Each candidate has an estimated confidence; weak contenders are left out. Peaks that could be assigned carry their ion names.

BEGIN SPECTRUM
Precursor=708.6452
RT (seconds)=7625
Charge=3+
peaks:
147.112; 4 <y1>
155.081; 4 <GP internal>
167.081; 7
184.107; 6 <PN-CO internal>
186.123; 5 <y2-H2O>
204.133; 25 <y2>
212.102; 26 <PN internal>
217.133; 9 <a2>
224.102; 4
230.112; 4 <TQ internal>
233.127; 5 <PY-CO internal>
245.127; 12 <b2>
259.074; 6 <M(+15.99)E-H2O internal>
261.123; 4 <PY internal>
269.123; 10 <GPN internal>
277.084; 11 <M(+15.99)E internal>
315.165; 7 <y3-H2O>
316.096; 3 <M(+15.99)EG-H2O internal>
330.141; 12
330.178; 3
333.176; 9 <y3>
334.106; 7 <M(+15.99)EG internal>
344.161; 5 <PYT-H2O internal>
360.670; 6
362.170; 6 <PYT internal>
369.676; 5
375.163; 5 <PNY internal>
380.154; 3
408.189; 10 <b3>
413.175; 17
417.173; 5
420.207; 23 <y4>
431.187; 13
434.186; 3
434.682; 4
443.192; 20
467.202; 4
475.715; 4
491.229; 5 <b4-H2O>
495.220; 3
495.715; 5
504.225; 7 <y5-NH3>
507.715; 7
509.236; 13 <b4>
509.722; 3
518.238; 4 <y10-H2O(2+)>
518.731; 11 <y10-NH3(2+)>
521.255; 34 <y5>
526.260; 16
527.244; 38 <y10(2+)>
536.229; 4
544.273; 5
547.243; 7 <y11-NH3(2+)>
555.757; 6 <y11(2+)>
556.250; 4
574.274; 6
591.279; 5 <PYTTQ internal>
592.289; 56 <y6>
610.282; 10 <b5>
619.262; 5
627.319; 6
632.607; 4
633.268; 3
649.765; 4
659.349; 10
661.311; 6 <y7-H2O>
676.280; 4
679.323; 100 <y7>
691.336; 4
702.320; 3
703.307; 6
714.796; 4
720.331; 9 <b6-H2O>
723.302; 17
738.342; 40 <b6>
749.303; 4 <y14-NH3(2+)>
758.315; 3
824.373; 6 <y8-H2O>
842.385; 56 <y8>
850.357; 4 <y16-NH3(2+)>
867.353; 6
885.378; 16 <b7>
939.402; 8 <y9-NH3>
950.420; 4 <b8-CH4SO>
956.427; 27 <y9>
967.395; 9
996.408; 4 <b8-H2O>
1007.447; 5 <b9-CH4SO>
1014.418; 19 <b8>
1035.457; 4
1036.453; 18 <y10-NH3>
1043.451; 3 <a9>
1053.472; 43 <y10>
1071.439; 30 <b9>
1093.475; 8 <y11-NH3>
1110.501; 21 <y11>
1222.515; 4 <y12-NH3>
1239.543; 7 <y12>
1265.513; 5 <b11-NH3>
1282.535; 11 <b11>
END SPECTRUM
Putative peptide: FPYTTQM(+15.99)EGPNYSATSEGK
Confidence in the match: 90%
Competing matches: PFYTTQM(+15.99)EGPNYSATSEGK (10%)
These differ by one swap of neighbours.
Modified residues: oxidation on M7; Calculated mass: 2122.9154 Da; Mass error: -0.7 ppm; Share of listed intensity explained: 77%; Cleavages seen: 17 of 18; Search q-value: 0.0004; Observed mass: 2122.914 Da

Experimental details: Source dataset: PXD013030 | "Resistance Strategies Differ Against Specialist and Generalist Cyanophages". Proteins were proteolysed with trypsin. Instrument: Q Exactive; fragmentation: HCD.